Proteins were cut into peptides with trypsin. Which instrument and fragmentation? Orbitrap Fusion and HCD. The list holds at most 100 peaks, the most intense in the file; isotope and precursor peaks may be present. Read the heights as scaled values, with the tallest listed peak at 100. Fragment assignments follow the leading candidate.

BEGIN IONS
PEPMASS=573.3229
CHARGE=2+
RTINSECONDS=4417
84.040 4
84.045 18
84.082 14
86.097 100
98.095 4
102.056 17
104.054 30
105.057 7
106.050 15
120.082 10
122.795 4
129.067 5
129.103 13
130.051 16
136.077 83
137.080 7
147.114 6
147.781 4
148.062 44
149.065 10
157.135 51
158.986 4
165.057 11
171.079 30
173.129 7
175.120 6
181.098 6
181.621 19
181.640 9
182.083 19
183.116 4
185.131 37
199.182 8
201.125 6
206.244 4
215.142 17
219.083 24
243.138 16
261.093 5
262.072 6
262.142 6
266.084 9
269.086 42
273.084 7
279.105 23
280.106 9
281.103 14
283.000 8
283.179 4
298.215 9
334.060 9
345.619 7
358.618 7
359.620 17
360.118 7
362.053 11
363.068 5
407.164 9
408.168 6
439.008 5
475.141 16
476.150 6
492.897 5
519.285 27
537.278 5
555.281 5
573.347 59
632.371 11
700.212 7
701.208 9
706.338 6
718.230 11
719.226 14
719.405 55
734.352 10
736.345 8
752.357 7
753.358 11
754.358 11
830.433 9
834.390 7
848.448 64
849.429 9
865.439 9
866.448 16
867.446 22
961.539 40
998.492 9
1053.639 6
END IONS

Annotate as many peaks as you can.
147.114 is y1; 262.142 is y2; 519.285 is y5; 632.371 is y6; 719.405 is y7; 848.448 is y8; 961.539 is y9; 185.131 is b2; 298.215 is b3; 129.103 is y1-H2O; 830.433 is y8-H2O; 157.135 is a2; 84.045 is imm E-H2O; 84.082 is imm K-NH3; 86.097 is imm L/I; 102.056 is imm E

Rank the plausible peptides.
ALIESIGSLDK (confidence 99%)

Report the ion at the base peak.
m/z 86.097: imm L/I, the immonium ion of leucine or isoleucine.